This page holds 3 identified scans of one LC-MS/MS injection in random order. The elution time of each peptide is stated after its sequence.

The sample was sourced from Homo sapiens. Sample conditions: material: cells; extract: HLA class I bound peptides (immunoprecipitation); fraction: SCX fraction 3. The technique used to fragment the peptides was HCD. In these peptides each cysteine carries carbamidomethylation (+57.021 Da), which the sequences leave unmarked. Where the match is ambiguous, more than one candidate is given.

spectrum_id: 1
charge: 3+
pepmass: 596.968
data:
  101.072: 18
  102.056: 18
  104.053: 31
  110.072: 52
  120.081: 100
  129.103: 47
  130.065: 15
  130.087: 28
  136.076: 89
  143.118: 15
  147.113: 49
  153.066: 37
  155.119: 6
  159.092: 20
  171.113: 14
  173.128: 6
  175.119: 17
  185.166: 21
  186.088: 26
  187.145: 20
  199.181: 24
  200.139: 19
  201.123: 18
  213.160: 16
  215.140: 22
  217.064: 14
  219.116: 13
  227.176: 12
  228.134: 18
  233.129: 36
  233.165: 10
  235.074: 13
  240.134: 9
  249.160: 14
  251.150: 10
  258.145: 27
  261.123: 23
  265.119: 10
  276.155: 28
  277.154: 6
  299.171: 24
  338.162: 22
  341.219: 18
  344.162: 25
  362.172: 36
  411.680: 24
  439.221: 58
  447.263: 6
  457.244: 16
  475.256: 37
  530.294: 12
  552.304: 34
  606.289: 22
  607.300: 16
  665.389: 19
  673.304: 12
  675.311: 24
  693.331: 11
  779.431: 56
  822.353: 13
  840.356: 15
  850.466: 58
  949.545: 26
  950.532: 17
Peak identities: {"147.11": "y1", "276.16": "y2", "439.22": "y3", "552.30": "y4", "665.39": "y5", "779.43": "y6", "850.47": "y7", "949.55": "y8", "261.12": "b2", "362.17": "b3", "475.26": "b4", "606.29": "b5", "693.33": "b6", "840.36": "b7", "129.10": "y1-H2O", "130.09": "y1-NH3", "258.15": "y2-H2O", "344.16": "b3-H2O", "457.24": "b4-H2O", "675.31": "b6-H2O", "822.35": "b7-H2O", "233.13": "a2", "447.26": "a4", "143.12": "internal-VA-CO", "171.11": "internal-VA", "186.09": "internal-AN", "187.15": "internal-TL-CO", "199.18": "internal-LL-CO", "200.14": "internal-NL-CO", "215.14": "internal-TL", "217.06": "internal-SM[Oxidation]-H2O", "227.18": "internal-LL", "228.13": "internal-NL", "235.07": "internal-SM[Oxidation]", "249.16": "internal-LY-CO", "265.12": "internal-YT", "277.15": "internal-LY", "299.17": "internal-ANL", "341.22": "internal-NLL", "102.06": "imm. E", "104.05": "imm. M", "136.08": "imm. Y"}
Possible sequences:
1. PYTLMSM[Oxidation]VANLLYEK (prob. 99%)
Eluted at 229.6 min

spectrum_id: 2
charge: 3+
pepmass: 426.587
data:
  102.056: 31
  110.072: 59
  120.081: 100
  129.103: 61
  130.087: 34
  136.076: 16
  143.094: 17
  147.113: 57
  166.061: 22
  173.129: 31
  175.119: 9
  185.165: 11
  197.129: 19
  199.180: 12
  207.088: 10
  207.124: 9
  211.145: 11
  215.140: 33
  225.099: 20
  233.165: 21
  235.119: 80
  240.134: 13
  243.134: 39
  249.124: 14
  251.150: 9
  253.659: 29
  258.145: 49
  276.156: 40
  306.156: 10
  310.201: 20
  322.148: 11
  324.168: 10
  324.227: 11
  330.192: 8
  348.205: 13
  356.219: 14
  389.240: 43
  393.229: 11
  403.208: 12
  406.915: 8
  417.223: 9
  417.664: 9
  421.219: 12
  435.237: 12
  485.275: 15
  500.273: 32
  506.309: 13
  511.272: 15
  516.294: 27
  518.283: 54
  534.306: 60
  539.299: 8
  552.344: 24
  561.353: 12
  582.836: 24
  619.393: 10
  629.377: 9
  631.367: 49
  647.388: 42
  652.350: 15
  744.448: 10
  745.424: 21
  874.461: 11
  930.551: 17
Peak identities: {"147.11": "y1", "276.16": "y2", "389.24": "y3", "518.28": "y4", "631.37": "y5", "744.45": "y6", "930.55": "y8", "582.84": "y10^2", "211.15": "b2", "348.21": "b3", "435.24": "b4", "534.31": "b5", "647.39": "b6", "129.10": "y1-H2O", "130.09": "y1-NH3", "258.15": "y2-H2O", "500.27": "y4-H2O", "330.19": "b3-H2O", "417.22": "b4-H2O", "516.29": "b5-H2O", "629.38": "b6-H2O", "506.31": "a5", "619.39": "a6", "306.16": "internal-HSV-H2O", "324.17": "internal-HSV", "356.22": "internal-LLE", "421.22": "internal-PHSV", "102.06": "imm. E", "110.07": "imm. H"}
Possible sequences:
1. LPHSVLLEIQ[Deamidated]K (prob. 99%)
Eluted at 135.5 min

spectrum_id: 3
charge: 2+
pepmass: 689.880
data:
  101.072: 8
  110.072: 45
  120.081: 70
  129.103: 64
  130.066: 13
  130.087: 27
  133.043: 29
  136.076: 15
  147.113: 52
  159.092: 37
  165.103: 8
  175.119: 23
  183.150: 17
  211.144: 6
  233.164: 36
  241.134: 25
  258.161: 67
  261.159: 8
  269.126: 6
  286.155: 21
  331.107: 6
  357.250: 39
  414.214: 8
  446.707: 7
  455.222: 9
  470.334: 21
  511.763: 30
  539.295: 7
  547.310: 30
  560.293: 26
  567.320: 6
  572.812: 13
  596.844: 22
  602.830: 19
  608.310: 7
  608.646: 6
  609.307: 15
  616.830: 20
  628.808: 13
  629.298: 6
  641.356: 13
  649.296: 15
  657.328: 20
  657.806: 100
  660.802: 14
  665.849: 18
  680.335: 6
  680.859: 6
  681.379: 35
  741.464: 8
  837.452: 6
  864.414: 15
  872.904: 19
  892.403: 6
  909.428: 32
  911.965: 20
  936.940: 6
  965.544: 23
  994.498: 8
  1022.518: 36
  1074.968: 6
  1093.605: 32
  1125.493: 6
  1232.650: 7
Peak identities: {"147.11": "y1", "357.25": "y3", "470.33": "y4", "741.46": "y6", "965.54": "y8", "1093.61": "y9", "547.31": "y9^2", "596.84": "y10^2", "286.16": "b2", "414.21": "b3", "909.43": "b7", "455.22": "b7^2", "1022.52": "b8", "511.76": "b8^2", "560.29": "b9^2", "1232.65": "b10", "616.83": "b10^2", "129.10": "y1-H2O", "130.09": "y1-NH3", "892.40": "b7-NH3", "446.71": "b7-NH3^2", "608.31": "b10-NH3^2", "258.16": "a2", "183.15": "internal-LP-CO", "211.14": "internal-LP", "101.07": "imm. Q", "110.07": "imm. H", "159.09": "imm. W"}
Possible sequences:
1. WVQSHRDLPIK (prob. 99%)
Eluted at 75.1 min